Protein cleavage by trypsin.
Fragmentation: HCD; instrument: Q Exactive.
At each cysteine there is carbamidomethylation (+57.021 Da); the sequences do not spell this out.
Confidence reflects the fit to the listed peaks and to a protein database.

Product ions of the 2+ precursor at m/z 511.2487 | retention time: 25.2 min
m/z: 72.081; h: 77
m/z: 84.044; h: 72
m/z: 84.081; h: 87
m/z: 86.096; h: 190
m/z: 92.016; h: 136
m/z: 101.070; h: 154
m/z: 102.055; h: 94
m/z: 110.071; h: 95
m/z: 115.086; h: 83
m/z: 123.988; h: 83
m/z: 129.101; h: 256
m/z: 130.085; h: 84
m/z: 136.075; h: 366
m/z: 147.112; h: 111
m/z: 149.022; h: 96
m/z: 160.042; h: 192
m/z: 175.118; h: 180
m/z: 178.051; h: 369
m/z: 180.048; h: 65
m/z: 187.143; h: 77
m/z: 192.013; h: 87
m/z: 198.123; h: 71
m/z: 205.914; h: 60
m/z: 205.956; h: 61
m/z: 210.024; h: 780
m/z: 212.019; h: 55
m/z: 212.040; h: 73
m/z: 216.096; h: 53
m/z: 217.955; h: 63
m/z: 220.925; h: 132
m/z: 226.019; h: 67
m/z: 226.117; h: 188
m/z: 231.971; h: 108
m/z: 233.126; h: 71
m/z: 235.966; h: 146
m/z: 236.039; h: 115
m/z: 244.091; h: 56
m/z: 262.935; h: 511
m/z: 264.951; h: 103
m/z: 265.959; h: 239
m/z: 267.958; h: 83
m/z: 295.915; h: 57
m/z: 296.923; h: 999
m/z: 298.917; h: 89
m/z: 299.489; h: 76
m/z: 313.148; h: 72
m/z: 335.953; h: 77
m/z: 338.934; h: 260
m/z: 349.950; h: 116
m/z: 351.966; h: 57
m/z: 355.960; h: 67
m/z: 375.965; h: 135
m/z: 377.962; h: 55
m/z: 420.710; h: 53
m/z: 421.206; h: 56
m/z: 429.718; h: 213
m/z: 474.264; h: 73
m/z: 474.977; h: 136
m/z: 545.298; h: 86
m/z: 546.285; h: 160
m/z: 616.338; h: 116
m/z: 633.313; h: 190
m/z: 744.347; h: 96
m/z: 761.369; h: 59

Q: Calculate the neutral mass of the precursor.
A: 1020.483 Da, the result of (m/z minus 1.00728) times 2.

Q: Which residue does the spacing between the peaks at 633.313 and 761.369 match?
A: The residue matching the gap of 128.056 is glutamine (Q), residue mass 128.059.

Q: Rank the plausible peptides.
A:
1. YPQSPTNSK: secure

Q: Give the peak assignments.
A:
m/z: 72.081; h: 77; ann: none
m/z: 84.044; h: 72; ann: immonium Q-NH3
m/z: 84.081; h: 87; ann: immonium K-NH3
m/z: 86.096; h: 190; ann: none
m/z: 92.016; h: 136; ann: none
m/z: 101.070; h: 154; ann: immonium Q
m/z: 102.055; h: 94; ann: none
m/z: 110.071; h: 95; ann: none
m/z: 115.086; h: 83; ann: none
m/z: 123.988; h: 83; ann: none
m/z: 129.101; h: 256; ann: y1-H2O
m/z: 130.085; h: 84; ann: y1-NH3
m/z: 136.075; h: 366; ann: immonium Y
m/z: 147.112; h: 111; ann: y1
m/z: 149.022; h: 96; ann: none
m/z: 160.042; h: 192; ann: none
m/z: 175.118; h: 180; ann: none
m/z: 178.051; h: 369; ann: none
m/z: 180.048; h: 65; ann: none
m/z: 187.143; h: 77; ann: none
m/z: 192.013; h: 87; ann: none
m/z: 198.123; h: 71; ann: none
m/z: 205.914; h: 60; ann: none
m/z: 205.956; h: 61; ann: none
m/z: 210.024; h: 780; ann: none
m/z: 212.019; h: 55; ann: none
m/z: 212.040; h: 73; ann: none
m/z: 216.096; h: 53; ann: none
m/z: 217.955; h: 63; ann: none
m/z: 220.925; h: 132; ann: none
m/z: 226.019; h: 67; ann: none
m/z: 226.117; h: 188; ann: none
m/z: 231.971; h: 108; ann: none
m/z: 233.126; h: 71; ann: a2
m/z: 235.966; h: 146; ann: none
m/z: 236.039; h: 115; ann: none
m/z: 244.091; h: 56; ann: none
m/z: 262.935; h: 511; ann: none
m/z: 264.951; h: 103; ann: none
m/z: 265.959; h: 239; ann: none
m/z: 267.958; h: 83; ann: none
m/z: 295.915; h: 57; ann: none
m/z: 296.923; h: 999; ann: none
m/z: 298.917; h: 89; ann: none
m/z: 299.489; h: 76; ann: none
m/z: 313.148; h: 72; ann: none
m/z: 335.953; h: 77; ann: none
m/z: 338.934; h: 260; ann: none
m/z: 349.950; h: 116; ann: none
m/z: 351.966; h: 57; ann: none
m/z: 355.960; h: 67; ann: none
m/z: 375.965; h: 135; ann: none
m/z: 377.962; h: 55; ann: none
m/z: 420.710; h: 53; ann: y8-H2O++
m/z: 421.206; h: 56; ann: y8-NH3++
m/z: 429.718; h: 213; ann: y8++
m/z: 474.264; h: 73; ann: none
m/z: 474.977; h: 136; ann: none
m/z: 545.298; h: 86; ann: none
m/z: 546.285; h: 160; ann: y5
m/z: 616.338; h: 116; ann: none
m/z: 633.313; h: 190; ann: y6
m/z: 744.347; h: 96; ann: y7-NH3
m/z: 761.369; h: 59; ann: y7

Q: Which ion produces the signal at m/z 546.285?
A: That's y5 at m/z 546.285, in other words the last 5 residues (PTNSK), charge 1+.

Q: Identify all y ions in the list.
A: y1, y5, y6, y7 and y8.

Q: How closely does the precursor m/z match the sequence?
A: Referenced to the computed m/z of 511.2511, the error is -4.7 ppm.